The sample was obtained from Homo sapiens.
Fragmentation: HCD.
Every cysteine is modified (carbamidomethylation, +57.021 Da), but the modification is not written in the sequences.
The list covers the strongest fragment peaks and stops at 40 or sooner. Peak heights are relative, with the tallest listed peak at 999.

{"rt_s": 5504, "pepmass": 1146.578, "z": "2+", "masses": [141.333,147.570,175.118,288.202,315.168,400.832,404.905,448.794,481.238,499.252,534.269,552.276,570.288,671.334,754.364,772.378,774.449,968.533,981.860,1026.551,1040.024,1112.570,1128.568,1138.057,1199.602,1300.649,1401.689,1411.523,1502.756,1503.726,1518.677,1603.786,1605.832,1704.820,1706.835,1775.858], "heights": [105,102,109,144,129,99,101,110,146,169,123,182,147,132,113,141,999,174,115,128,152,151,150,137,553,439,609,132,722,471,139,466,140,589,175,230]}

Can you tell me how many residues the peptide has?
A total of 23 residues.

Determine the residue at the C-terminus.
Arginine [R].

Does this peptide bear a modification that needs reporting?
None.

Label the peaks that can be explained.
* 175.118 = y1+ +R
* 288.202 = y2+ +L
* 774.449 = y6+
* 968.533 = y8+ +GH
* 1112.570 = y10+ +SG
* 1199.602 = y11+ +S
* 1300.649 = y12+ +T
* 1401.689 = y13+ +T
* 1502.756 = y14+ +T
* 1603.786 = y15+ +T
* 1704.820 = y16+ +T
* 1775.858 = y17+ +A
* 1040.024 = y20++ +TTT
* 315.168 = b4+
* 1518.677 = b17+
* 499.252 = b6-H2O+
* 570.288 = b7-H2O+
* 671.334 = b8-H2O+
* 772.378 = b9-H2O+
* 1138.057 = precursor-NH3++

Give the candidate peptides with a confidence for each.
- AAATTTATTTTTSSGGHPLEFLR - 0.99

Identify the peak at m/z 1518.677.
m/z 1518.677, ion b17+, the first 17 residues (AAATTTATTTTTSSGGH), charge 1+.

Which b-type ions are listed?
b4 and b17.

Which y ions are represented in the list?
y1, y2, y6, y8, y10, y11, y12, y13, y14, y15, y16, y17 and y20.